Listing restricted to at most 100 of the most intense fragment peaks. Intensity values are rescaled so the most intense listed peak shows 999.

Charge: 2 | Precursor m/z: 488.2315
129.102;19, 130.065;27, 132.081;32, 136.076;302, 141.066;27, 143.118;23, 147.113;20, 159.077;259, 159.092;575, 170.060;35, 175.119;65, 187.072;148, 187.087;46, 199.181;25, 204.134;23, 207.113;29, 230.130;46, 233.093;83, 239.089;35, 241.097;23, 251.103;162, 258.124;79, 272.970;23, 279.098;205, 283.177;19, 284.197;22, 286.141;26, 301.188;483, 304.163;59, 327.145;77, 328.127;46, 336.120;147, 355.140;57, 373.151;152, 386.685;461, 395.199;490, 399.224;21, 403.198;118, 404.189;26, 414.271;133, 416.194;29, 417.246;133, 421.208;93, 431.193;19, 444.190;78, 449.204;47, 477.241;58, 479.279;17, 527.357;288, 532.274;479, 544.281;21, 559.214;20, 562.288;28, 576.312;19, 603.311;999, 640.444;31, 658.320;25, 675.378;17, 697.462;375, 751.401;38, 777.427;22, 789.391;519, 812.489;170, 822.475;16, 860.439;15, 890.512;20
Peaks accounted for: y_1 175.119 | y_2 304.163 | y_3 417.246 | y_4 532.274 | y_5 603.311 | y_6 789.391 | y_6^2 395.199 | b_2 187.072 | b_3 373.151 | b_4 444.190 | b_5 559.214 | y_4-NH3^2 258.124 | y_6-NH3^2 386.685 | b_3-H2O 355.140 | a_2 159.077 | a_4 416.194 | immonium W 159.092
Proposed sequence: N(deam)AWADIER
Probability: 0.99
Molecular formula: C42H62N12O15
Precursor mass error: +2.8 ppm
Cleavages seen: 6 of 7
Precursor neutral mass: 974.448 Da

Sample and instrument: Sample organism: Homo sapiens. Proteolytic enzyme: trypsin. Fragmentation by HCD.